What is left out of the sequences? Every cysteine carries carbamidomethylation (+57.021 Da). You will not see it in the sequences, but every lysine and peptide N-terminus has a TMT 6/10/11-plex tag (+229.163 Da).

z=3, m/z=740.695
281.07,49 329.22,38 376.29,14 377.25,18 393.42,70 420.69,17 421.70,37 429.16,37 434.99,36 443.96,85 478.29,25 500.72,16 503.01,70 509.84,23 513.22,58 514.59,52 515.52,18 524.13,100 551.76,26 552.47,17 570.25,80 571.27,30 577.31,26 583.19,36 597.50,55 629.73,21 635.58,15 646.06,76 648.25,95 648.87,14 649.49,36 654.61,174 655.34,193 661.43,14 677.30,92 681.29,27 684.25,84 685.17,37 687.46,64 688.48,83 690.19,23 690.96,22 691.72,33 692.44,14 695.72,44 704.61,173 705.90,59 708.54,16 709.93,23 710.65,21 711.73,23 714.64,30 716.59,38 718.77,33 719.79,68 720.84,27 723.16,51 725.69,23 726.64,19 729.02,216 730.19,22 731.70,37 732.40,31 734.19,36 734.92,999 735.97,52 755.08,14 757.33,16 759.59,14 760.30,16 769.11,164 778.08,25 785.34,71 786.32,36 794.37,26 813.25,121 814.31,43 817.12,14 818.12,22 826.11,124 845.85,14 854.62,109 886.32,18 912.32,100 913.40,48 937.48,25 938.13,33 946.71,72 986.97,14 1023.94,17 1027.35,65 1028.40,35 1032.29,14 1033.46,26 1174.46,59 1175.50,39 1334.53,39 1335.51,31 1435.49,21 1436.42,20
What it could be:
* FTVAHTCFDVENGPSPGR, probability 0.99
Mods: only the fixed ones
Calculated mass: 2219.0632 Da
Intensity explained: 54%
Protein match: Phosphodiesterase (Pde4b, Q8VBU5)
Organism: Mus musculus
Residues the ladder does not order: F1-T2, P14-S15, P16-R18
Fragment ions: 329.22 y3 | 443.96 b6++ | 478.29 b2 | 513.22 y5 | 524.13 b7++ | 570.25 y6 | 571.27 y6 isotope | 577.31 b3 | 648.25 b4 | 654.61 b9++ | 684.25 y7 | 685.17 y7 isotope | 704.61 b10++ | 734.92 parent-H2O+++ | 769.11 b11++ | 785.34 b5 | 786.32 b5 isotope | 813.25 y8 | 814.31 y8 isotope | 826.11 b12++ | 854.62 b13++ | 912.32 y9 | 913.40 y9 isotope | 1027.35 y10 | 1174.46 y11 | 1334.53 y12 | 1335.51 y12 isotope | 1435.49 y13 | 1436.42 y13 isotope

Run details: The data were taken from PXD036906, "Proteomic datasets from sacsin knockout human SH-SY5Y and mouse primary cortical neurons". The sample was taken from Mus musculus. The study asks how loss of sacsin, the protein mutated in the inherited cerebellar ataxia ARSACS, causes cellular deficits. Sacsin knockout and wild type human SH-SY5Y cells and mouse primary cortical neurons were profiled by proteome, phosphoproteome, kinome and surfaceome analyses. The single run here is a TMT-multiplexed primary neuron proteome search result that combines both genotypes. The protein sample was treated with trypsin for digestion. Fragmentation method: CID. The fragment scans are low resolution (about ±0.5 m/z).